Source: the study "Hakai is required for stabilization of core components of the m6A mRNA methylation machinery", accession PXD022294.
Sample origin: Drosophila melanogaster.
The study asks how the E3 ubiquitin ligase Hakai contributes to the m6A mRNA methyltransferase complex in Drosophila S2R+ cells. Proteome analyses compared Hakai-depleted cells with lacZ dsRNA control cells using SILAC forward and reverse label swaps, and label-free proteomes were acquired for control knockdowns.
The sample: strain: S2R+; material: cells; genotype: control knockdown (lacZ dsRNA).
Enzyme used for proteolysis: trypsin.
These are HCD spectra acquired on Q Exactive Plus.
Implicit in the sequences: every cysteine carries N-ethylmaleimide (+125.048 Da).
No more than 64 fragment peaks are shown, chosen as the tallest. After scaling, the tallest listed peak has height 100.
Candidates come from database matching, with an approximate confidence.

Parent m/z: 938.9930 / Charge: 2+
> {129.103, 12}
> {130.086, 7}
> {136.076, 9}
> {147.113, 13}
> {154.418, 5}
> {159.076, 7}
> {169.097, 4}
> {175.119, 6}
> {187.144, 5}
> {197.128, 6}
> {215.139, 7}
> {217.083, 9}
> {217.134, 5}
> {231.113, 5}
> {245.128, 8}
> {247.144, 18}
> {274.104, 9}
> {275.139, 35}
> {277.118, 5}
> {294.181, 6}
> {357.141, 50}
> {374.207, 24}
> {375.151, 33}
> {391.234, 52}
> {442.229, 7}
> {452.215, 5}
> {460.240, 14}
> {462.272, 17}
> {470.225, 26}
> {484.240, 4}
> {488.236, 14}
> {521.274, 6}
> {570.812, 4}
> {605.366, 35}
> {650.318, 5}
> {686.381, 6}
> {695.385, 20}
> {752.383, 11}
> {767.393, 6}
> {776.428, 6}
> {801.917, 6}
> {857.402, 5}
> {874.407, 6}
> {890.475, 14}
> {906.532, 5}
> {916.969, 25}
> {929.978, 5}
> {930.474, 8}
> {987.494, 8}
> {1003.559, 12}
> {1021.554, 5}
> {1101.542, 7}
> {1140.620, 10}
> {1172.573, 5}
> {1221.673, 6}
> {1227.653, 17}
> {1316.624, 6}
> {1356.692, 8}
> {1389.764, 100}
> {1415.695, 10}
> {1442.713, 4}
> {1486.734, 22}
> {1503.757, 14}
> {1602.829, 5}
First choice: SADTIPASLDTSIPFTIK
Match confidence: 0.90
PTMs: none; Formula: C84H137N19O29; Precursor error: -6.1 ppm; Matched intensity: 49%; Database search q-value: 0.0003; Source protein: Nucleolar protein 14 homolog (l(3)07882, Q9VEJ2); Protein positions: 408-425; Measured neutral mass: 1875.971 Da; Residues whose order the peaks leave open: S1-A2, P6-A7, S8-L9, T11-I13, P14-I17
Peak annotations: 129.103 [y1-H2O], 130.086 [y1-NH3], 147.113 [y1], 159.076 [b2], 169.097 [int. PA], 187.144 [int. TI-CO], 197.128 [int. TI-H2O], 215.139 [int. TI], 217.083 [int. DT], 217.134 [int. PF-CO], 245.128 [int. PF], 274.104 [b3], 357.141 [b4-H2O], 375.151 [b4], 460.240 [a5], 470.225 [b5-H2O], 484.240 [int. PASLD], 488.236 [b5], 605.366 [y5], 686.381 [y13-H2O++], 695.385 [y13++], 906.532 [y8], 1021.554 [y9], 1221.673 [y11], 1389.764 [y13]